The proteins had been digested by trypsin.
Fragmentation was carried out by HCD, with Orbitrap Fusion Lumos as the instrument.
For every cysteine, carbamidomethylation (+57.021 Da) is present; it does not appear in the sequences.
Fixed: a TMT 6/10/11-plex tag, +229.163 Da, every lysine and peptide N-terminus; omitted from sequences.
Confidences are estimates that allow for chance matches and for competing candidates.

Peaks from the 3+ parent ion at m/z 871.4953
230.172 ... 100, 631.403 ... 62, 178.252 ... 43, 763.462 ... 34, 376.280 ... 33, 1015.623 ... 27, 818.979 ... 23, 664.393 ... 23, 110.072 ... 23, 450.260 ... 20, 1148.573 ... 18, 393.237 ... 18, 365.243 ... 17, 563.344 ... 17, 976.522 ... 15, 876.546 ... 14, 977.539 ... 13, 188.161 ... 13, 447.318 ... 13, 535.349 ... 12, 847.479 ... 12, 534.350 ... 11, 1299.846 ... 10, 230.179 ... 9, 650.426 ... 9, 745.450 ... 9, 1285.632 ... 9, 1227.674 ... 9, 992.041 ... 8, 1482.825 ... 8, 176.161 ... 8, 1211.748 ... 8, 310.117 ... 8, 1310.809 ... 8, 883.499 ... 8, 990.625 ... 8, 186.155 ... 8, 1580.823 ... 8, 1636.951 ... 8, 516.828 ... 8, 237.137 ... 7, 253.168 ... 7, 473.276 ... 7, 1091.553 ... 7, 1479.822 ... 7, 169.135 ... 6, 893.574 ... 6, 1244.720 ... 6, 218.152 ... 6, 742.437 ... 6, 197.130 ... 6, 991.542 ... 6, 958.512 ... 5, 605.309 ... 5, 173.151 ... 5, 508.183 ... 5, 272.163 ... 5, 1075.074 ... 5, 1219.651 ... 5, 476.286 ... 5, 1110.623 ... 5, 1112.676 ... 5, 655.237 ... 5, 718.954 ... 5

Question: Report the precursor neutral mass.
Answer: Subtract 1.00728 from the m/z and multiply the result by 3: 2611.464 Da.

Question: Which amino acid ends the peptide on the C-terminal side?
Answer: Lysine (K).

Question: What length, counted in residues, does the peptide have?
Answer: A total of 20 residues.

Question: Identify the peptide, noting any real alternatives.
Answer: YGLTVLRPVVHGDESEPSAK (prob. 0.99)

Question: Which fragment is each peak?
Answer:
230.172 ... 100 whole tag, 631.403 ... 62 y4, 178.252 ... 43 ?, 763.462 ... 34 b5, 376.280 ... 33 y1, 1015.623 ... 27 b7-NH3, 818.979 ... 23 b13++, 664.393 ... 23 b4, 110.072 ... 23 imm(H), 450.260 ... 20 b2, 1148.573 ... 18 y9, 393.237 ... 18 b1, 365.243 ... 17 a1, 563.344 ... 17 b3, 976.522 ... 15 y7, 876.546 ... 14 b6, 977.539 ... 13 ?, 188.161 ... 13 ?, 447.318 ... 13 y2, 535.349 ... 12 a3, 847.479 ... 12 y6, 534.350 ... 11 y3, 1299.846 ... 10 ?, 230.179 ... 9 ?, 650.426 ... 9 ?, 745.450 ... 9 b5-H2O, 1285.632 ... 9 y10, 1227.674 ... 9 ?, 992.041 ... 8 b16++ isotope, 1482.825 ... 8 ?, 176.161 ... 8 ?, 1211.748 ... 8 b9-NH3, 310.117 ... 8 internal HGD, 1310.809 ... 8 b10-NH3, 883.499 ... 8 b14++, 990.625 ... 8 ?, 186.155 ... 8 ?, 1580.823 ... 8 y13, 1636.951 ... 8 b13, 516.828 ... 8 b7++, 237.137 ... 7 internal VH, 253.168 ... 7 ?, 473.276 ... 7 ?, 1091.553 ... 7 y8, 1479.822 ... 7 ?, 169.135 ... 6 internal PV-CO, 893.574 ... 6 ?, 1244.720 ... 6 ?, 218.152 ... 6 ?, 742.437 ... 6 y5-H2O, 197.130 ... 6 internal PV, 991.542 ... 6 b16++, 958.512 ... 5 y7-H2O, 605.309 ... 5 internal PVVHGD, 173.151 ... 5 ?, 508.183 ... 5 ?, 272.163 ... 5 internal GLT, 1075.074 ... 5 b18-NH3++, 1219.651 ... 5 ?, 476.286 ... 5 ?, 1110.623 ... 5 y19++, 1112.676 ... 5 b8-NH3, 655.237 ... 5 ?, 718.954 ... 5 ?

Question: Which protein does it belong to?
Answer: Periplasmic solute binding protein (Dhaf_2998, B8FYU8), residues 236 to 255.